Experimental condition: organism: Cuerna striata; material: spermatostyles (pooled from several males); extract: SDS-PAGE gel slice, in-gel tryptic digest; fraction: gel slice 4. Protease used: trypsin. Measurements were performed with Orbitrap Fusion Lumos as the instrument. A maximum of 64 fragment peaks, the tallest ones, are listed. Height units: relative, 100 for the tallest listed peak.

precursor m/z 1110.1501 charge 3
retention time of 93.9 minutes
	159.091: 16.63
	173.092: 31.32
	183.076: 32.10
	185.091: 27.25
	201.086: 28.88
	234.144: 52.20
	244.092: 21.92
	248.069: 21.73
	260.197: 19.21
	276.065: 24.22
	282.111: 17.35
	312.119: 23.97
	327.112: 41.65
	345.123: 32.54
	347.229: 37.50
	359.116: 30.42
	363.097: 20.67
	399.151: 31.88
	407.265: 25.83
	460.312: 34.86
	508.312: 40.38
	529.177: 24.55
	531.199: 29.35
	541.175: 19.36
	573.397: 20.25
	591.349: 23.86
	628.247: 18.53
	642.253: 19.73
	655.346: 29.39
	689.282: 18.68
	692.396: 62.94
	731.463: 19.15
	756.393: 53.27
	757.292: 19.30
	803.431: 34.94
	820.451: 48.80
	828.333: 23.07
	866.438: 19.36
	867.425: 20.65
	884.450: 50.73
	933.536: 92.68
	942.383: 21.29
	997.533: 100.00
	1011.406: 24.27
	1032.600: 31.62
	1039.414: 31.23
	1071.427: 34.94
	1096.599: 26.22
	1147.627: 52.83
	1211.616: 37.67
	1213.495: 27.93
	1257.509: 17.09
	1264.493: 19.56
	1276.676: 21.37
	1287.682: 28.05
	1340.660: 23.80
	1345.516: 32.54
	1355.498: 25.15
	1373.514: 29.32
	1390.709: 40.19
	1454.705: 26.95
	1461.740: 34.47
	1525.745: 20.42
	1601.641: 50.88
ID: DSPSC[Carbamidomethyl]WWQGHSSC[Carbamidomethyl]VEANEDVLQTM[Oxidation]TFIK - 90%
Modified residues: carbamidomethylation on C5, carbamidomethylation on C13 and oxidation on M24
Elemental formula: C142H210N38O49S3
Intensity explained: 53%
Cleavages seen: 12 of 27
Measured neutral mass: 3327.428 Da
Assignments: 159.091 [immonium W] | 260.197 [y2] | 282.111 [b3-H2O] | 327.112 [PSC[Carbamidomethyl]-H2O internal] | 345.123 [PSC[Carbamidomethyl] internal] | 359.116 [NED internal] | 407.265 [y3] | 508.312 [y4] | 529.177 [b5-H2O] | 531.199 [PSC[Carbamidomethyl]W internal] | 591.349 [y5-CH4SO] | 655.346 [y5] | 692.396 [y6-CH4SO] | 756.393 [y6] | 820.451 [y7-CH4SO] | 866.438 [y7-H2O] | 867.425 [y7-NH3] | 884.450 [y7] | 933.536 [y8-CH4SO] | 997.533 [y8] | 1032.600 [y9-CH4SO] | 1096.599 [y9] | 1147.627 [y10-CH4SO] | 1211.616 [y10] | 1276.676 [y11-CH4SO] | 1340.660 [y11] | 1390.709 [y12-CH4SO] | 1454.705 [y12] | 1525.745 [y13]